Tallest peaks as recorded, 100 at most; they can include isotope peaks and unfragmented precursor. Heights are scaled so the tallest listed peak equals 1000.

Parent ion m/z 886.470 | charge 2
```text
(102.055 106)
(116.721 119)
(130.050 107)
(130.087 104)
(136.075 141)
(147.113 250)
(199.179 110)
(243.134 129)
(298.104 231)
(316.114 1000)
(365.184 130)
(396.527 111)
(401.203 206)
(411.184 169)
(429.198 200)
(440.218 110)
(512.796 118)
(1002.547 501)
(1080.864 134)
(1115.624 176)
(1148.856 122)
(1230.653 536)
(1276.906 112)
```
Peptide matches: {"EGEIIDLGTELDIVQK": 0.90}
Elemental formula: C77H130N18O29
Explained intensity: 73%
Bond coverage: 6 of 15
Protein match: Protein RecA (recA, P16971)
Organism: Bacillus subtilis
Residues whose order the peaks leave open: E1-E3, G8-Q15
Assigned peaks: {"147.113": "y1", "1002.547": "y9", "1115.624": "y10", "1230.653": "y11", "316.114": "b3", "429.198": "b4", "130.087": "y1-NH3", "298.104": "b3-H2O", "411.184": "b4-H2O", "102.055": "a1", "401.203": "a4", "243.134": "internal EI"}

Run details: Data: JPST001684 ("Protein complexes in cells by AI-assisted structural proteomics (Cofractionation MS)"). Derived from Bacillus subtilis subsp. subtilis str. 168. Conditions of this sample: strain: 168. Proteins were subjected to digestion with trypsin. The measurements were made on Q Exactive.